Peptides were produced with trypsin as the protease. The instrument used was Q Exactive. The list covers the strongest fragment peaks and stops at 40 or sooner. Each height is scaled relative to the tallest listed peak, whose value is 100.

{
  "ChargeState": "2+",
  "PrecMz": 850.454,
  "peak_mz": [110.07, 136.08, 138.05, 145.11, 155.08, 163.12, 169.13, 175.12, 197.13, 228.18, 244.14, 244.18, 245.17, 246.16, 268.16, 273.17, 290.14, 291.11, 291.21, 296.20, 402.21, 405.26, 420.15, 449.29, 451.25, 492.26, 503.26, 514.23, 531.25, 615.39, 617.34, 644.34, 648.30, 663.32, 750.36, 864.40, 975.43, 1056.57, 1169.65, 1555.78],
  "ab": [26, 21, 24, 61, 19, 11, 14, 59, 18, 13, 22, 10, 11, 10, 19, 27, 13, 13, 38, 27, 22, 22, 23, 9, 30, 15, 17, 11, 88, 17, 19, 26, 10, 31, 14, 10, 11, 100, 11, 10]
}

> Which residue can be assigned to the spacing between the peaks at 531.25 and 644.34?
That is a gap of 113.09, so it matches leucine or isoleucine (L/I) (residue mass 113.08).

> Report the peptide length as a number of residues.
A total of 14 residues.

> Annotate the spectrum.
[(175.12, "y1"), (290.14, "y2"), (648.30, "y6"), (1056.57, "y10"), (1169.65, "y11"), (273.17, "b1"), (402.21, "b2"), (531.25, "b3"), (644.34, "b4"), (514.23, "b3-17"), (245.17, "a1"), (503.26, "a3"), (169.13, "internal PV-28"), (197.13, "internal PV"), (296.20, "internal PVV"), (145.11, "cleaved tag")]

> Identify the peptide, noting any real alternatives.
[+144.1021]-QEEIPVVIAASEDR, probability 99%

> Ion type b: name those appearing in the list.
b1, b2, b3 and b4.

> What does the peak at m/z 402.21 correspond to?
Peak at m/z 402.21, assigned b2: the first 2 residues (QE), charge 1+.

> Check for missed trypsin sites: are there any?
None.

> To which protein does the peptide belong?
Glycosyltransferase 8 domain-containing protein 1 (Glt8d1, Q6NSU3), residues 63 to 76.